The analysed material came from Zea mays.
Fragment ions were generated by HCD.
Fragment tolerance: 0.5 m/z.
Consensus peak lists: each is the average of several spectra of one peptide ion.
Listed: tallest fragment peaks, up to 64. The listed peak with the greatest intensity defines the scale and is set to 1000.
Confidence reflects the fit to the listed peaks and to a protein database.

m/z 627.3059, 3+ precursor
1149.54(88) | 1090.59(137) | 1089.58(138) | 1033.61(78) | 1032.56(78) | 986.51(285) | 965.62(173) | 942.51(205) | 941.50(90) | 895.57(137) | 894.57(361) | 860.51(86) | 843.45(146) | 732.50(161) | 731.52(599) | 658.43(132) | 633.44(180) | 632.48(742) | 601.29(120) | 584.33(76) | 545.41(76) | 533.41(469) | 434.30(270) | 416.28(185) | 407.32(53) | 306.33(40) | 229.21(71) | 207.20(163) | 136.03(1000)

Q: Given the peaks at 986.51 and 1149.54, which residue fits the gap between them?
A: Taking the difference yields 163.03, in agreement with tyrosine (Y), residue mass 163.06.

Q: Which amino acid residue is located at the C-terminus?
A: It is lysine (K).

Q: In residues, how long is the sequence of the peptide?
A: Its length is 18 residues.

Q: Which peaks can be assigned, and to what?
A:
  136.03 Imm-Y
  632.48 y_6
  731.52 y_7
  533.41 y_5
  894.57 y_8
  986.51 b_10
  434.30 y_4
  416.28 b_4
  633.44 y_6 isotope
  965.62 y_9
  732.50 y_7 isotope
  895.57 y_8 isotope
  658.43 b_7
  601.29 b_6
  1149.54 b_11
  584.33 b_6-NH3

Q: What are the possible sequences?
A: GKDDGQGEQAYVVVEASK, 99%

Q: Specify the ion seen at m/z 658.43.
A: The ion at m/z 658.43 is b_7, corresponding to the first 7 residues (GKDDGQG), charge 1+.

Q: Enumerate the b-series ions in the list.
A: b4, b6, b7, b10 and b11.

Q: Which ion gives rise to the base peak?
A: The ion observed at m/z 136.03 is Imm-Y. It represents the immonium ion of tyrosine.